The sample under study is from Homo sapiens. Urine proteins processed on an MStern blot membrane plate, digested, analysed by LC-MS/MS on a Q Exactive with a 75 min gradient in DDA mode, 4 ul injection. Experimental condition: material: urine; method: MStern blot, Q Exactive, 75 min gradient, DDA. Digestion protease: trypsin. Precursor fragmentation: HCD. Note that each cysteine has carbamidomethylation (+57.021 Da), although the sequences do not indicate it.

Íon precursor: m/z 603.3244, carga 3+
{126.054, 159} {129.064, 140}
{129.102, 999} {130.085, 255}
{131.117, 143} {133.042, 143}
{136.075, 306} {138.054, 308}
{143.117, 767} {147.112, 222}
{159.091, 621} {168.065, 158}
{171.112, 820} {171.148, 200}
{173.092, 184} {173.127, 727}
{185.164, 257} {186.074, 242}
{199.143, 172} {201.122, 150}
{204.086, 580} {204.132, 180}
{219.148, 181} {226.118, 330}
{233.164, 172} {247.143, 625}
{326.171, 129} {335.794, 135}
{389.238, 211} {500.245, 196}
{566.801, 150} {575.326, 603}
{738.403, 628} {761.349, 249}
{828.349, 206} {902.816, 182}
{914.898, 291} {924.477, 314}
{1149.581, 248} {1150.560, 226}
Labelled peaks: 129.10 -> y1-H2O | 130.09 -> y1-NH3 | 136.08 -> imm(Y) | 143.12 -> a2 | 147.11 -> y1 | 159.09 -> imm(W) | 171.11 -> b2 | 389.24 -> y3 | 738.40 -> y6 | 924.48 -> y7 | 1149.58 -> y9
Proposed peptide: AVVFLEPQWYSVLEK
Match confidence: fairly high, 90%
Modifications: none
Formula: C88H130N18O23
Error: -2.3 ppm
Protein match: Low affinity immunoglobulin gamma Fc region receptor III-B (FCGR3B, O75015)
Location: 26-40
Organism: Homo sapiens
Stretches of unproven order: A1-V2, V3-E6, P7-Q8, Y10-V12, L13-E14